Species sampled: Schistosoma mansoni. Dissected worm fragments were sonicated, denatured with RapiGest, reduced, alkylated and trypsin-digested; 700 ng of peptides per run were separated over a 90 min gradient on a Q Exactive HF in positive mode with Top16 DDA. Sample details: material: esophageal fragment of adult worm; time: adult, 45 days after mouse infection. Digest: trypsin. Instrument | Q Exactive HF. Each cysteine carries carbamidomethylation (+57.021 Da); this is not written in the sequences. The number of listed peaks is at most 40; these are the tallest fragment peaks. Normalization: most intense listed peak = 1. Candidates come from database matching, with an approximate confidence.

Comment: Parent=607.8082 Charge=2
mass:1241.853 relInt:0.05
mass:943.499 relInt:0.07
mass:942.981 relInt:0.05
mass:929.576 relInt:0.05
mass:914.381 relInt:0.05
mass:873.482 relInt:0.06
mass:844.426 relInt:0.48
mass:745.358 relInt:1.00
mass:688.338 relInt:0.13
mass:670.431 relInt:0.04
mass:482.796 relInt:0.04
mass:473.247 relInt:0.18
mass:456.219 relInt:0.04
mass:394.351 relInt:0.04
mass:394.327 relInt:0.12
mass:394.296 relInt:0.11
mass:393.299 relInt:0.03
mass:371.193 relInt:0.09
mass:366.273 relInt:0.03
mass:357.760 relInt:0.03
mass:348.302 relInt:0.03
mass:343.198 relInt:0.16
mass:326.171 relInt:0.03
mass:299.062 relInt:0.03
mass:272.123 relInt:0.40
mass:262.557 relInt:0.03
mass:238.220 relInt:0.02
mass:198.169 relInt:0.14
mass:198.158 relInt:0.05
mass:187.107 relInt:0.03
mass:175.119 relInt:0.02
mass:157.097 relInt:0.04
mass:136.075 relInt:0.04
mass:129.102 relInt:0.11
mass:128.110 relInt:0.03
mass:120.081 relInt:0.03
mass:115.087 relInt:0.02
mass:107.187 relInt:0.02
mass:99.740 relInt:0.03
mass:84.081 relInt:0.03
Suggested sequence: VGDVVGSQPSNR (confident)
Formula: C49H83N17O19
Mass error: -2.7 ppm
Matched intensity: 68%
Cleavages seen: 7 of 11
Protein match: Putative phospholipase A-2-activating protein (A0A3Q0KCV0)
Protein positions: 401-412
Species: Schistosoma mansoni
Measured neutral mass: 1213.602 Da
Residues the ladder does not order: V1-G2, S7-Q8, P9-N11
Peak annotations:
129.102,a2
157.097,b2
175.119,y1
272.123,b3
343.198,a4
371.193,b4
456.219,y4-NH3
473.247,y4
688.338,y6
745.358,y7
844.426,y8
943.499,y9